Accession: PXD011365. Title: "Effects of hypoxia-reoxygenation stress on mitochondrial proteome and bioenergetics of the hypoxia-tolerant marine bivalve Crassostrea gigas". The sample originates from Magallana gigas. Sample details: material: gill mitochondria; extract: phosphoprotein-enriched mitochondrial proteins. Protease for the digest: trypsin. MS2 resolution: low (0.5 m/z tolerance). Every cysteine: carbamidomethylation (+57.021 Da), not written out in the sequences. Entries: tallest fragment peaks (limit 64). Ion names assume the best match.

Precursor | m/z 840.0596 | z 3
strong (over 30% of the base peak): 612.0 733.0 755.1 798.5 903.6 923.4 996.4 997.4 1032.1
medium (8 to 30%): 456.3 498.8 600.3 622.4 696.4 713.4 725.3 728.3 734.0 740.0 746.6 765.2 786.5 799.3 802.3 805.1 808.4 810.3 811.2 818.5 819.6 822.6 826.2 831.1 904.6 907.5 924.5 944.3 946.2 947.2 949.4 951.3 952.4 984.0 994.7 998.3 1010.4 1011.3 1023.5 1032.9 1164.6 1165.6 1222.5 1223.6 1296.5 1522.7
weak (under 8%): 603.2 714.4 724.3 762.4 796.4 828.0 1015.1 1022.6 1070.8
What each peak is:
  622.4 y6+
  996.4 y9+ +PNY
  498.8 y9++
  1222.5 y11+ +PE
  612.0 y11++
  755.1 y14++ +DGN
  798.5 y15++ +S
  903.6 y17++ +PI
  1032.1 y19++ +PC
  456.3 b4+
  713.4 b6+ +PC
  923.4 b8+ +PI
  1010.4 b9+ +S
  1296.5 b12+ +DGN
  1522.7 b14+ +PE
  949.4 b17++ +PNY
  1022.6 b18++ +F
  810.3 b7+ or b15++
  714.4 b6+ 13C
  924.5 b8+ 13C
  997.4 y9+ 13C
  1223.6 y11+ 13C
Best hit: IDINPCPISDGNPEPNYFAGTAR
P(correct): 90%
Chemical formula: C109H164N30O37S
Calculated mass: 2517.1594 Da
Precursor mass error: -1.0 ppm
Matched intensity: 49%
Neutral mass: 2517.157 Da